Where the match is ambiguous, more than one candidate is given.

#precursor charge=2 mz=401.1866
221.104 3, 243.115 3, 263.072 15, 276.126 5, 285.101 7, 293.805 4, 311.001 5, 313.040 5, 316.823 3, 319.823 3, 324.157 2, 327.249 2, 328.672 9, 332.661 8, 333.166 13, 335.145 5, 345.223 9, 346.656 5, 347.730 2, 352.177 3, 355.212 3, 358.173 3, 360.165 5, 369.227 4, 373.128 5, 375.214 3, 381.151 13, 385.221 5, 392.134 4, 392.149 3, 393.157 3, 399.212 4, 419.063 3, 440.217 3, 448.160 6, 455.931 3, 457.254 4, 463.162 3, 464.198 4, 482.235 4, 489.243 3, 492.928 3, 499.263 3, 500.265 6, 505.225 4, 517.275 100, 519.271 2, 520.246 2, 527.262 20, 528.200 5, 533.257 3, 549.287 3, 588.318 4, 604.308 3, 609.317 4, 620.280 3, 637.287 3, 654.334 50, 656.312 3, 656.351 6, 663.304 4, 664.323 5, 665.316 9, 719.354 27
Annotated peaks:
y3 345.223
y5 517.275
y6 654.334
b2 285.101
y4-NH3 385.221
y5-H2O 499.263
b2-CH4SO 221.104
HDGA internal 381.151
Sequence: M(+15.99)HDGAVR - fair, 75%
Measured neutral mass: 800.359 Da

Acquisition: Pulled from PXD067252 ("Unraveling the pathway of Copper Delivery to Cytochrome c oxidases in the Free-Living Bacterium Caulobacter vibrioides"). Sampled organism(s): Caulobacter vibrioides NA1000. Recorded for this sample: strain: NA1000; material: whole cells. Digestion: trypsin. Instrument used: timsTOF Pro.